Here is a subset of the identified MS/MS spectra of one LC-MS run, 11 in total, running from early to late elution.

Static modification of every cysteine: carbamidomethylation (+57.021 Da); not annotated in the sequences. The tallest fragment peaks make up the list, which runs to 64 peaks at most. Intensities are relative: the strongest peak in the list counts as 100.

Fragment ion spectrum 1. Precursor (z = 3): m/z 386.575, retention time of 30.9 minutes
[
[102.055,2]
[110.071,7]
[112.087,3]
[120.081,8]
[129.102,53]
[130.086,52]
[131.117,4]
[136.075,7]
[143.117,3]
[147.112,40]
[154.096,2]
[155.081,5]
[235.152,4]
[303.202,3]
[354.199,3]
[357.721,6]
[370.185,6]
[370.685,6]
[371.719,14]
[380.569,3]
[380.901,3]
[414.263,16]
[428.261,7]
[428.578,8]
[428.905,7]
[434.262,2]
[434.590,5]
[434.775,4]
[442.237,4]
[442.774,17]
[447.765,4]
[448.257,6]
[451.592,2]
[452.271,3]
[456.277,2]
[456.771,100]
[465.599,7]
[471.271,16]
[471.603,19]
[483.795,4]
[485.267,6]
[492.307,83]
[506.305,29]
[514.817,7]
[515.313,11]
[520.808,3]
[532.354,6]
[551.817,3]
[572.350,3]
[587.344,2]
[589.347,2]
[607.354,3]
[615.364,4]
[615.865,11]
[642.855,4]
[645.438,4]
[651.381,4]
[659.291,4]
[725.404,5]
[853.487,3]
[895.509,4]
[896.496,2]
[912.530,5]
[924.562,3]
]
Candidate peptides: {"RGVRVSSIGVK": "firm, 99%"}
Organism: Homo sapiens
Assigned peaks: 112.087 = immonium R-NH3 | 129.102 = y1-H2O | 130.086 = y1-NH3 | 147.112 = y1 | 235.152 = b4(2+) | 303.202 = y3 | 371.719 = b7(2+) | 380.569 = p-H2O(3+) | 380.901 = p-NH3(3+) | 428.261 = b8(2+) | 447.765 = b9-H2O(2+) | 448.257 = b9-NH3(2+) | 452.271 = b4-NH3 | 456.771 = b9(2+) | 506.305 = b10(2+) | 725.404 = b7-NH3 | 895.509 = b9-NH3 | 912.530 = b9

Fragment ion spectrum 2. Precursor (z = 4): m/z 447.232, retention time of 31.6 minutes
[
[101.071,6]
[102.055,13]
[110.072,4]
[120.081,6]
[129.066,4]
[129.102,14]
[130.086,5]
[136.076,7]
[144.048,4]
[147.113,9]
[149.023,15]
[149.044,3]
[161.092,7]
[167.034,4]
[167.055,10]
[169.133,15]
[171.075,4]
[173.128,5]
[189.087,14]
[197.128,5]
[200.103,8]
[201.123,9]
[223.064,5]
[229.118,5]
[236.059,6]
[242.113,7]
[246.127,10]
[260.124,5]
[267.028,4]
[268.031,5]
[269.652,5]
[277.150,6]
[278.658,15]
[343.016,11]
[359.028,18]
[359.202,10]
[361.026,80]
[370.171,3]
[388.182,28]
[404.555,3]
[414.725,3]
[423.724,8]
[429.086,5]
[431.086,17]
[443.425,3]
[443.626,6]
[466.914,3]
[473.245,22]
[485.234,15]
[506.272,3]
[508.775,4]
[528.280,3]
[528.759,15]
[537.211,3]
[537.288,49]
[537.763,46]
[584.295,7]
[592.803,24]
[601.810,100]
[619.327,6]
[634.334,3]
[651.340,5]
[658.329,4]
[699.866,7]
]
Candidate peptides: {"TSAQPVEGAVEERERK": "firm, 99%"}
Organism: Homo sapiens
Assigned peaks: 101.071 = immonium Q | 102.055 = immonium E | 129.066 = GA internal | 129.102 = y1-H2O | 130.086 = y1-NH3 | 147.113 = y1 | 161.092 = a2 | 169.133 = PV-CO internal | 171.075 = b2-H2O | 189.087 = b2 | 197.128 = PV internal | 200.103 = AQ internal | 201.123 = VE-CO internal | 229.118 = VE internal | 242.113 = b3-H2O | 260.124 = b3 | 359.202 = y5(2+) | 370.171 = b4-H2O | 388.182 = b4 | 423.724 = y6(2+) | 466.914 = y12(3+) | 485.234 = b5 | 508.775 = y8(2+) | 528.280 = y9-H2O(2+) | 537.288 = y9(2+) | 584.295 = b6 | 592.803 = y10-H2O(2+) | 601.810 = y10(2+) | 651.340 = y11(2+) | 699.866 = y12(2+)

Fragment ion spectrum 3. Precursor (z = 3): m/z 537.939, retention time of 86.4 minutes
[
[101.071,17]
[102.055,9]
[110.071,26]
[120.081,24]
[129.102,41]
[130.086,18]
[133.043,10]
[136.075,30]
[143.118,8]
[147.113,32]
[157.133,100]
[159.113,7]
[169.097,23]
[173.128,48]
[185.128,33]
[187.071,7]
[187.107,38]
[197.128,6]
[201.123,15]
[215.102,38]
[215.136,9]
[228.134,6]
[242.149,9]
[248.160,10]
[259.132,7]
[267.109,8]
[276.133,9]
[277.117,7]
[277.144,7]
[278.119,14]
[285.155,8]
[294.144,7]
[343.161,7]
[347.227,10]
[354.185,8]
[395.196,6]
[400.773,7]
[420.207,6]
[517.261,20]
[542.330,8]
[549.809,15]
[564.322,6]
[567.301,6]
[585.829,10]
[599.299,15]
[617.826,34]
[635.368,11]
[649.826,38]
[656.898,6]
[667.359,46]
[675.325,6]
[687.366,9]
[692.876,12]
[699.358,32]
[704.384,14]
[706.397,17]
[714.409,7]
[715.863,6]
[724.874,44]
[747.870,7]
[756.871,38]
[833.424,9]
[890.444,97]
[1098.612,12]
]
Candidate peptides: {"VDVTSRAVM[Oxidation]EIM[Oxidation]TK": "firm, 99%"}
Organism: Homo sapiens
Assigned peaks: 102.055 = immonium E | 129.102 = y1-H2O | 130.086 = y1-NH3 | 147.113 = y1 | 187.107 = a2 | 215.102 = b2 | 248.160 = y2 | 395.196 = y3 | 567.301 = y10-CH4SO(2+) | 599.299 = y10(2+) | 617.826 = y11-CH4SO(2+) | 649.826 = y11(2+) | 667.359 = y12-CH4SO(2+) | 699.358 = y12(2+) | 724.874 = y13-CH4SO(2+) | 747.870 = y13-H2O(2+) | 756.871 = y13(2+)

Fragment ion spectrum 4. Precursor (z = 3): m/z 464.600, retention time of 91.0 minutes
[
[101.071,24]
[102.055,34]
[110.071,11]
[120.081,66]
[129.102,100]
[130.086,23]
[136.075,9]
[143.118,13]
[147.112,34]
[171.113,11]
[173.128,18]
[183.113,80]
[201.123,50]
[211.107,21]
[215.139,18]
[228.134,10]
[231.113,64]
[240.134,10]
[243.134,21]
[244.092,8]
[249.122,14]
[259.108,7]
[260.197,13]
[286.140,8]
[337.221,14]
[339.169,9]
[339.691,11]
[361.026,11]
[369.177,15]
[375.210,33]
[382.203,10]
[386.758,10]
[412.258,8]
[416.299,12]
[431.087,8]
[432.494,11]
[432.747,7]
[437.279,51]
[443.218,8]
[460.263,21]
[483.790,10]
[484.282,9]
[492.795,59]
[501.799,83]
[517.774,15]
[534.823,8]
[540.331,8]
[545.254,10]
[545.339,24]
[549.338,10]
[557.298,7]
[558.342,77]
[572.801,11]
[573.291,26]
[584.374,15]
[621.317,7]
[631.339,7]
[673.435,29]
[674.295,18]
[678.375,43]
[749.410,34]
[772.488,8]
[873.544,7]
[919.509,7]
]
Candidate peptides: {"EFLETVKELRK": "firm, 99%"}
Organism: Homo sapiens
Assigned peaks: 102.055 = a1 | 120.081 = immonium F | 129.102 = y1-H2O | 130.086 = y1-NH3 | 147.112 = y1 | 249.122 = a2 | 259.108 = b2-H2O | 337.221 = y5(2+) | 386.758 = y6(2+) | 416.299 = y3 | 437.279 = y7(2+) | 492.795 = y8-H2O(2+) | 501.799 = y8(2+) | 545.339 = y4 | 549.338 = y9-H2O(2+) | 558.342 = y9(2+) | 673.435 = y5 | 873.544 = y7

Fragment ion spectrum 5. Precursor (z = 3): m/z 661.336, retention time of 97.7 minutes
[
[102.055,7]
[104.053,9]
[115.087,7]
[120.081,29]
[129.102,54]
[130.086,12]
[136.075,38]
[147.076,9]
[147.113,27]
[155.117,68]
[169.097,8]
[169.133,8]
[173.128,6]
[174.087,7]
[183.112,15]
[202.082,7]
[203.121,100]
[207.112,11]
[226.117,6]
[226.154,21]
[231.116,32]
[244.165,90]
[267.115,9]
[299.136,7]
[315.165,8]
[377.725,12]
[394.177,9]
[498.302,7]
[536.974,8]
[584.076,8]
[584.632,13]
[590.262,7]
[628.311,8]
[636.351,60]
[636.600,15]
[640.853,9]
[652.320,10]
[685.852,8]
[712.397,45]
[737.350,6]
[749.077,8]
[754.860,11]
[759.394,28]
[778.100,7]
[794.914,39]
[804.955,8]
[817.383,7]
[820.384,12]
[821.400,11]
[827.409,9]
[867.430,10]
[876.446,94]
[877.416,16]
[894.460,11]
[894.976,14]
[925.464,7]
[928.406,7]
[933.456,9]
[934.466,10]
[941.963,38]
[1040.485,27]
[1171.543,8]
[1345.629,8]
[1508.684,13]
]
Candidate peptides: {"VMYAFCRVKDPNSGLPK": "firm, 99%"}
Organism: Homo sapiens
Assigned peaks: 104.053 = immonium M | 120.081 = immonium F | 129.102 = y1-H2O | 130.086 = y1-NH3 | 136.075 = immonium Y | 147.113 = y1 | 174.087 = NS-CO internal | 202.082 = NS internal | 203.121 = a2 | 226.154 = y2-H2O | 231.116 = b2 | 244.165 = y2 | 299.136 = PNS internal | 394.177 = b3 | 584.632 = y15(3+) | 628.311 = y16(3+) | 712.397 = y7 | 759.394 = y13(2+) | 794.914 = y14(2+) | 876.446 = y15(2+) | 928.406 = b7 | 933.456 = y16-NH3(2+) | 941.963 = y16(2+)

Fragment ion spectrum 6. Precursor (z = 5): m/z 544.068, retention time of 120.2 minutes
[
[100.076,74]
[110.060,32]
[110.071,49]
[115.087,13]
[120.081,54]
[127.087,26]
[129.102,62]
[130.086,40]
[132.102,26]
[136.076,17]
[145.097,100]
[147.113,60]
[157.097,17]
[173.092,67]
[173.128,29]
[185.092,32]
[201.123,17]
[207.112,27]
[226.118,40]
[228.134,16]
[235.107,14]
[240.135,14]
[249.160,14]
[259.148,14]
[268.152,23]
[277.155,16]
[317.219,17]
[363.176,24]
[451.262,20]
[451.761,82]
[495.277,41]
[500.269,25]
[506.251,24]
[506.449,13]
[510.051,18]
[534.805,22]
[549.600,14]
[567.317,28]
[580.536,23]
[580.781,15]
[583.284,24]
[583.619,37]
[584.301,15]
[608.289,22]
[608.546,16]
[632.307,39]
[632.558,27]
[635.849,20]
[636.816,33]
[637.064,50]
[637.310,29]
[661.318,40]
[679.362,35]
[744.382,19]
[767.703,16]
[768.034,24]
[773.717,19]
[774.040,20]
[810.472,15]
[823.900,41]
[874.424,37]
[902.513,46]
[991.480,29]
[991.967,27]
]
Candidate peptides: {"ATPQHTVSFTCESHGFSPRDITLK": "good, 90%"}
Assigned peaks: 110.071 = immonium H | 120.081 = immonium F | 129.102 = y1-H2O | 130.086 = y1-NH3 | 145.097 = a2 | 147.113 = y1 | 173.092 = b2 | 249.160 = y6(3+) | 363.176 = PQH internal | 549.600 = y14(3+) | 567.317 = y10(2+) | 583.284 = y15(3+) | 583.619 = y15(3+)+i | 632.307 = y16(3+) | 635.849 = y11(2+) | 661.318 = y17(3+) | 679.362 = y12(2+) | 773.717 = y20(3+) | 823.900 = y14(2+) | 874.424 = y15(2+) | 991.480 = y17(2+)

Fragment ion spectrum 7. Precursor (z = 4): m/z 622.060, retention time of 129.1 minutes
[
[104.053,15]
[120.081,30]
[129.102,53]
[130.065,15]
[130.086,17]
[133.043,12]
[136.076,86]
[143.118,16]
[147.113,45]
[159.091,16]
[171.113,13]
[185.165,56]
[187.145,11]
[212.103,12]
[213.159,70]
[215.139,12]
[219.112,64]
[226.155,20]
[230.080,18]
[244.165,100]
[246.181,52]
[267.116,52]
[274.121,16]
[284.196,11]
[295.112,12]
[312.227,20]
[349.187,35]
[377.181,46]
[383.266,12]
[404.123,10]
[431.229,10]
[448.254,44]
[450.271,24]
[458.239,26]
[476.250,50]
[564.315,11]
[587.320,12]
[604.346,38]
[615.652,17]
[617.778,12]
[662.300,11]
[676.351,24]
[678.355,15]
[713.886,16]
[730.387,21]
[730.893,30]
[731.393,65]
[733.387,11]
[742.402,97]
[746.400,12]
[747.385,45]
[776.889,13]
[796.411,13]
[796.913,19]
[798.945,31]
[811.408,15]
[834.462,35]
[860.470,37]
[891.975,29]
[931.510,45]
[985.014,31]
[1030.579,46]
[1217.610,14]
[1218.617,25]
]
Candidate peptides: {"ICDQWDALGSLTHSRREALEK": "good, 90%"}
Organism: Homo sapiens
Assigned peaks: 129.102 = y1-H2O | 130.086 = y1-NH3 | 133.043 = immonium C(cam) | 147.113 = y1 | 159.091 = immonium W | 274.121 = b2 | 713.886 = y12(2+) | 742.402 = y13(2+) | 798.945 = y14(2+) | 834.462 = y15(2+) | 891.975 = y16(2+) | 985.014 = y17(2+)

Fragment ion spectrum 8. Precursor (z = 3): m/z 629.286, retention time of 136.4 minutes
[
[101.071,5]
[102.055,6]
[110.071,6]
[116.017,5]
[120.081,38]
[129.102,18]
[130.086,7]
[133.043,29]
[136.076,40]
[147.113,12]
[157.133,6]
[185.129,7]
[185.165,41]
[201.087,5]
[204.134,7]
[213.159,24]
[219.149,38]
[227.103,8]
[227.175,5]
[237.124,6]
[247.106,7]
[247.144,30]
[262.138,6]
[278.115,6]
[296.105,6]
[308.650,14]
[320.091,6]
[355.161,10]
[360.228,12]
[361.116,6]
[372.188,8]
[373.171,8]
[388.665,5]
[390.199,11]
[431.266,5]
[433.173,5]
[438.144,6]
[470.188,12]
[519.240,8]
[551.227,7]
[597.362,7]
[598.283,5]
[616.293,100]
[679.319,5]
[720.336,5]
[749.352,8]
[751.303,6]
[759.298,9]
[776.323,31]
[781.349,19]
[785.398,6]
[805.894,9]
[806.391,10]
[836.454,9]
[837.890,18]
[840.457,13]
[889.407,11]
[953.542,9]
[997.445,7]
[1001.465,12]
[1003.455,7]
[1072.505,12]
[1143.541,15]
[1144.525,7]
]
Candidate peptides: {"VFLAECYNLCPEQDK": "firm, 99%"}
Organism: Homo sapiens
Assigned peaks: 101.071 = immonium Q | 102.055 = immonium E | 120.081 = immonium F | 129.102 = y1-H2O | 130.086 = y1-NH3 | 133.043 = immonium C(cam) | 136.076 = immonium Y | 147.113 = y1 | 157.133 = LA-CO internal | 185.129 = LA internal | 201.087 = AE internal | 219.149 = a2 | 227.103 = PE internal | 247.144 = b2 | 262.138 = y2 | 278.115 = YN internal | 308.650 = y5(2+) | 355.161 = PEQ internal | 360.228 = b3 | 361.116 = AEC internal | 372.188 = y3-H2O | 373.171 = y3-NH3 | 388.665 = y6(2+) | 390.199 = y3 | 431.266 = b4 | 438.144 = CYN internal | 470.188 = PEQD internal | 519.240 = y4 | 551.227 = CYNL internal | 598.283 = y5-H2O | 616.293 = y5 | 720.336 = b6 | 759.298 = y6-NH3 | 776.323 = y6 | 889.407 = y7 | 997.445 = b8 | 1003.455 = y8
Probable second peptide in the scan: IVIGM[Oxidation]DVAASEFYRDGK, 3+, precursor 629.65. Ions: 204.134 = y2 | 213.159 = b2 | 785.398 = y6 | 1001.465 = y8 | 1072.505 = y9 | 1143.541 = y10

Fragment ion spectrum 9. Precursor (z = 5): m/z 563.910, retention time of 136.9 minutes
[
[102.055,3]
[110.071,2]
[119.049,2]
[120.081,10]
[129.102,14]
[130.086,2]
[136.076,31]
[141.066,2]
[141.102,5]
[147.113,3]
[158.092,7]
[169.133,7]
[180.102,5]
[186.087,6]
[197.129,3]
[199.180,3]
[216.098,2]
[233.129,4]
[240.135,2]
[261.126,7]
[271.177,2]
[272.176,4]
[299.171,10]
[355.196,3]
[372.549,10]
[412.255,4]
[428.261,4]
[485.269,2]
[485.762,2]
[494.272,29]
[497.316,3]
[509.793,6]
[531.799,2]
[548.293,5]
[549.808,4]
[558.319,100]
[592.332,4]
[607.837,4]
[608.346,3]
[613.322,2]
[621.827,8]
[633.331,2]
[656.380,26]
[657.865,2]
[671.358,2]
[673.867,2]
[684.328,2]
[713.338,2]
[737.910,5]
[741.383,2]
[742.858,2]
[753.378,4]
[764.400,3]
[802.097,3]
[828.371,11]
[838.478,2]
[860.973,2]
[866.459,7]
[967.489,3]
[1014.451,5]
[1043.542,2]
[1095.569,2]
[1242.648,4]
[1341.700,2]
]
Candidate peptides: {"NALLSQNPEKFVYPVPYTTRPPRK": "firm, 99%"}
Organism: Homo sapiens
Assigned peaks: 102.055 = immonium E | 120.081 = immonium F | 129.102 = y1-H2O | 130.086 = y1-NH3 | 136.076 = immonium Y | 147.113 = y1 | 158.092 = a2 | 169.133 = PV-CO internal | 186.087 = b2 | 197.129 = PV internal | 216.098 = SQ internal | 233.129 = YP-CO internal | 261.126 = YP internal | 271.177 = a3 | 299.171 = b3 | 355.196 = PEK internal | 372.549 = y9(3+) | 412.255 = b4 | 428.261 = y7(2+) | 497.316 = y4 | 509.793 = y8(2+) | 548.293 = b10(2+) | 549.808 = y9-NH3(2+) | 558.319 = y9(2+) | 621.827 = b11(2+) | 656.380 = y11(2+) | 671.358 = b12(2+) | 737.910 = y12(2+) | 741.383 = b7 | 764.400 = PEKFVY internal | 802.097 = y20(3+) | 860.973 = y14(2+) | 967.489 = b9 | 1095.569 = b10 | 1242.648 = b11

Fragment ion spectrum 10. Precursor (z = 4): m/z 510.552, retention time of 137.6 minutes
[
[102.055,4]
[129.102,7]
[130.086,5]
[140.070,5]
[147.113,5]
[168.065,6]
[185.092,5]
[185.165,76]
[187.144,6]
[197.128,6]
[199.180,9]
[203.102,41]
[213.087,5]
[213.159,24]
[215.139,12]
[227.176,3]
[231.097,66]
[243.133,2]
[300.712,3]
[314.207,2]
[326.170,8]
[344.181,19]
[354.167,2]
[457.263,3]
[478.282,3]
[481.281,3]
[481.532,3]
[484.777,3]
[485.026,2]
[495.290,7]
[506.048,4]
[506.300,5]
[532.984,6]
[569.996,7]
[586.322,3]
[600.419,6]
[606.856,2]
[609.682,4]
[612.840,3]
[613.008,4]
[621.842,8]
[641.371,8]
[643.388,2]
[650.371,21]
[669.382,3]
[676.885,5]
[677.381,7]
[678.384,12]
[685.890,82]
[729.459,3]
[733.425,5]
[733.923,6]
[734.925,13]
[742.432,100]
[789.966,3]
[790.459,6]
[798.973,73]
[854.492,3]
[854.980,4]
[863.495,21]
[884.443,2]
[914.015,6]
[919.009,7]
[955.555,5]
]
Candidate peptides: {"VLTEIIASRTPEELRAIK": "firm, 99%"}
Organism: Homo sapiens
Assigned peaks: 102.055 = immonium E | 129.102 = y1-H2O | 130.086 = y1-NH3 | 147.113 = y1 | 185.165 = a2 | 187.144 = LT-CO internal | 197.128 = LT-H2O internal | 199.180 = II-CO internal | 203.102 = TE-CO internal | 213.087 = TE-H2O internal | 213.159 = b2 | 215.139 = LT internal | 227.176 = II internal | 231.097 = TE internal | 243.133 = EI internal | 300.712 = y5(2+) | 314.207 = b3 | 326.170 = LTE-H2O internal | 344.181 = LTE internal | 457.263 = LTEI internal | 478.282 = y8(2+) | 495.290 = y13(3+) | 506.048 = p-H2O(4+) | 506.300 = p-H2O(4+)+i | 532.984 = y14(3+) | 600.419 = y5 | 606.856 = y10(2+) | 609.682 = y16(3+) | 641.371 = y11-H2O(2+) | 650.371 = y11(2+) | 676.885 = y12-H2O(2+) | 677.381 = y12-NH3(2+) | 685.890 = y12(2+) | 729.459 = y6 | 733.425 = y13-H2O(2+) | 733.923 = y13-NH3(2+) | 742.432 = y13(2+) | 789.966 = y14-H2O(2+) | 790.459 = y14-NH3(2+) | 798.973 = y14(2+) | 854.492 = y15-H2O(2+) | 854.980 = b15(2+) | 863.495 = y15(2+) | 914.015 = y16(2+) | 955.555 = y8

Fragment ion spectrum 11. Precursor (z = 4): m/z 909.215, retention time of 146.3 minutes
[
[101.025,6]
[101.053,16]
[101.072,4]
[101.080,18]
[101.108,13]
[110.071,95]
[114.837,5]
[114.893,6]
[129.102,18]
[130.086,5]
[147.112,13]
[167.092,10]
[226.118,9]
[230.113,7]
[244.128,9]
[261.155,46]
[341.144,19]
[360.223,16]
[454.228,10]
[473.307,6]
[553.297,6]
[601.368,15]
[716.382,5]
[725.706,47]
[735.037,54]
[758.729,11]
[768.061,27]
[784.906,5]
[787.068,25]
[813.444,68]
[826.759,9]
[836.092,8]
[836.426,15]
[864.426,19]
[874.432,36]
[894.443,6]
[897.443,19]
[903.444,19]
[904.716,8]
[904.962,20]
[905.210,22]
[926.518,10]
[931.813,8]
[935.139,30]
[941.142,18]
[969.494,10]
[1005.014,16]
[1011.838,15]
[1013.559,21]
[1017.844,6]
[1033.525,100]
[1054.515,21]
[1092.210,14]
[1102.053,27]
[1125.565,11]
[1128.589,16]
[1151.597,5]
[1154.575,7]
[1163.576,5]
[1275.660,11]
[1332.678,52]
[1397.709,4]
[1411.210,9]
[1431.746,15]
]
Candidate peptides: {"[Acetyl]-AATDIARQVGEGCRTVPLAGHVGFDSLPDQLVNK": "firm, 99%"}
Organism: Homo sapiens
Assigned peaks: 101.072 = immonium Q | 101.108 = immonium K | 110.071 = immonium H | 129.102 = y1-H2O | 130.086 = y1-NH3 | 147.112 = y1 | 244.128 = y2-NH3 | 261.155 = y2 | 341.144 = PDQ internal | 360.223 = y3 | 454.228 = LPDQ internal | 473.307 = y4 | 553.297 = PDQLV internal | 601.368 = y5 | 735.037 = b21(3+) | 768.061 = b22(3+) | 784.906 = y14(2+) | 787.068 = b23(3+) | 813.444 = y7 | 836.092 = b24(3+) | 836.426 = b24(3+)+i | 864.426 = b16(2+) | 874.432 = b25(3+) | 903.444 = b26(3+) | 904.716 = p-H2O(4+) | 904.962 = p-NH3(4+) | 905.210 = p-NH3(4+)+i | 941.142 = b27(3+) | 969.494 = b18(2+) | 1005.014 = b19(2+) | 1011.838 = b29(3+) | 1013.559 = y9 | 1033.525 = b20(2+) | 1054.515 = b30(3+) | 1092.210 = b31(3+) | 1102.053 = b21(2+) | 1128.589 = y10 | 1151.597 = b22(2+) | 1154.575 = b11 | 1275.660 = y11 | 1332.678 = y12 | 1411.210 = b27(2+) | 1431.746 = y13

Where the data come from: The sample is from Homo sapiens. The sample: material: brain; extract: sarkosyl-insoluble fraction; method: label-free LC-MS/MS, Q Exactive Plus. Protease used: trypsin. The peptide ions were fragmented by HCD.